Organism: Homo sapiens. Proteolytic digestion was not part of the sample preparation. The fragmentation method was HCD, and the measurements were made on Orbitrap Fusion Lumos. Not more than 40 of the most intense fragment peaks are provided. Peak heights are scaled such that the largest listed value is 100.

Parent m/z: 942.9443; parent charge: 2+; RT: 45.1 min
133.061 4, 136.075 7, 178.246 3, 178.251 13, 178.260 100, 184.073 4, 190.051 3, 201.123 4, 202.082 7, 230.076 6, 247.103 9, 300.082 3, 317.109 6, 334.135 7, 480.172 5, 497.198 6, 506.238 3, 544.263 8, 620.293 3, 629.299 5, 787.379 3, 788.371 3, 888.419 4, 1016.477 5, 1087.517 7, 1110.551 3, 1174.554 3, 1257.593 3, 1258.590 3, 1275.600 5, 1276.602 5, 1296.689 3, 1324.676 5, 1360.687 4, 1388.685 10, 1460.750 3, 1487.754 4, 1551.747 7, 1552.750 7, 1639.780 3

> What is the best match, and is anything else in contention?
DLPSRM(+15.99)ATQASTLYSNN (very strong, 99%)

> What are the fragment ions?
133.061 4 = y1, 136.075 7 = immonium Y, 178.246 3 = ?, 178.251 13 = ?, 178.260 100 = ?, 184.073 4 = ?, 190.051 3 = ?, 201.123 4 = a2, 202.082 7 = ?, 230.076 6 = y2-NH3, 247.103 9 = y2, 300.082 3 = ?, 317.109 6 = y3-NH3, 334.135 7 = y3, 480.172 5 = y4-NH3, 497.198 6 = y4, 506.238 3 = ?, 544.263 8 = b10^2, 620.293 3 = ?, 629.299 5 = b12-H2O^2, 787.379 3 = b7, 788.371 3 = ?, 888.419 4 = b8, 1016.477 5 = b9, 1087.517 7 = b10, 1110.551 3 = b11-CH4SO, 1174.554 3 = b11, 1257.593 3 = b12-H2O, 1258.590 3 = b12-H2O M+1, 1275.600 5 = b12, 1276.602 5 = b12 M+1, 1296.689 3 = ?, 1324.676 5 = b13-CH4SO, 1360.687 4 = a13, 1388.685 10 = b13, 1460.750 3 = ?, 1487.754 4 = b14-CH4SO, 1551.747 7 = b14, 1552.750 7 = b14 M+1, 1639.780 3 = ?

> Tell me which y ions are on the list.
y1, y2, y3 and y4.

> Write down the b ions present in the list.
b7, b8, b9, b10, b11, b12, b13 and b14.

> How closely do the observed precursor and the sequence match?
The mass error is +3.0 ppm, as the calculated m/z is 942.9414.